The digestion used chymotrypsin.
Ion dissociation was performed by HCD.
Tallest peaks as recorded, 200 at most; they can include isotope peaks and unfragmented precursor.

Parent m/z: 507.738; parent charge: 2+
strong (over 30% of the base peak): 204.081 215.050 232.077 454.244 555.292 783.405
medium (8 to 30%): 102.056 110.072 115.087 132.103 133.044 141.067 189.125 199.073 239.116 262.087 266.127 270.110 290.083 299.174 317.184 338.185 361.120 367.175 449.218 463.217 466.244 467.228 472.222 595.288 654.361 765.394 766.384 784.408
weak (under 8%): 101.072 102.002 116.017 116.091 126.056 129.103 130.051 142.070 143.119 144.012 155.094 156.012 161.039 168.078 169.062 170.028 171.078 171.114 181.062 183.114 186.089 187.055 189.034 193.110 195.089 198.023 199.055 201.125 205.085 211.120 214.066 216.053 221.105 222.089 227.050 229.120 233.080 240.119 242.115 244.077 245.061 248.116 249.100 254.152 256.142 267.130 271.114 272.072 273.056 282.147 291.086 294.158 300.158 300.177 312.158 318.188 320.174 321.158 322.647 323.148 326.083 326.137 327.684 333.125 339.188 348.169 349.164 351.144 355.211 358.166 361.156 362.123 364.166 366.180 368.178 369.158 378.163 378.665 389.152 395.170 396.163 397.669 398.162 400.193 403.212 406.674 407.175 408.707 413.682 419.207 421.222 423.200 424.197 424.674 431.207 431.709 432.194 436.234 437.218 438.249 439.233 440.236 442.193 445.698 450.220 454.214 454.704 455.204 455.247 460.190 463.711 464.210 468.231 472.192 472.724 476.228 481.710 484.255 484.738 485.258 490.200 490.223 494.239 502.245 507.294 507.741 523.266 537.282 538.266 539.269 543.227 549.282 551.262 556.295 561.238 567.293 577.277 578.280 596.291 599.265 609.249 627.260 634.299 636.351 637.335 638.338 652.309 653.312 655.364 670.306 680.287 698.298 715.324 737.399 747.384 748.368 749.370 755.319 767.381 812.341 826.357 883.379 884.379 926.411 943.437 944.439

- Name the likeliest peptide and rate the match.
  {"AC[Carbamidomethyl]EVTHQGL": "99%"}

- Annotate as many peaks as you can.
  b2 at 232.077, a2 at 204.081, y7 at 783.405, y5 at 555.292, y4 at 454.244, y6 at 654.361, b3 at 361.120, int(TH) at 239.116, int(C[Carbamidomethyl]E) at 290.083, y8(2+) at 472.222, int(HQ) at 266.127, y3 at 317.184, y3-H2O at 299.174, y7-H2O at 765.394, int(THQ) at 367.175, y7 isotope at 784.408, Imm-H at 110.072, int(EVTH) at 467.228, y1 at 132.103, int(C[Carbamidomethyl]E-CO) at 262.087, int(VTHQ) at 466.244, Imm-C(cam) at 133.044, y2 at 189.125, y7-NH3 at 766.384, y8-H2O(2+) at 463.217, int(VTH) at 338.185, Imm-E at 102.056, y3-NH3 at 300.158, y6 isotope at 655.364, y8(2+) isotope at 472.724, y8-NH3(2+) at 463.711, int(C[Carbamidomethyl]EV) at 389.152, y5-NH3 at 538.266, y5 isotope at 556.295, y6-NH3 at 637.335, b2 isotope at 233.080, y4 isotope at 455.247, y4-NH3 at 437.218, int(TH-CO) at 211.120, Imm-Q at 101.072, int(VTH-H2O) at 320.174, y8 at 943.437, int(VT-H2O) at 183.114, b3 isotope at 362.123, int(THQG) at 424.197, y8-NH3(2+) isotope at 464.210, y7-NH3 isotope at 767.381, y5-H2O at 537.282, int(VT) at 201.125, int(HQG) at 323.148, a2 isotope at 205.085, b8 at 883.379, y6-H2O at 636.351, b4 at 460.190, int(EVTH) isotope at 468.231, a4 at 432.194, int(QG) at 186.089, int(C[Carbamidomethyl]E-H2O) at 272.072, b7 at 826.357, b6 at 698.298, int(THQ) isotope at 368.178, a3 at 333.125, y3 isotope at 318.188, int(TH) isotope at 240.119, int(C[Carbamidomethyl]E) isotope at 291.086, y3-H2O isotope at 300.177, b6-H2O at 680.287, int(TH-H2O) at 221.105, y6-NH3 isotope at 638.338, y4-H2O at 436.234, a6 at 670.306, int(HQ) isotope at 267.130, y5-NH3 isotope at 539.269, int(THQ-H2O) at 349.164, b2-H2O at 214.066, y8-NH3 at 926.411, y8 isotope at 944.439, b7(2+) at 413.682, int(EV) at 229.120, int(VTH) isotope at 339.188, b5 at 561.238, b8 isotope at 884.379, precursor(2+) at 507.741, b8(2+) at 442.193, y2-H2O at 171.114, int(C[Carbamidomethyl]EVT) at 490.200, y6(2+) at 327.684, b5-H2O at 543.227

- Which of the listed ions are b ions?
  b2, b3, b4, b5, b6, b7 and b8.

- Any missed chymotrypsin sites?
  None were missed.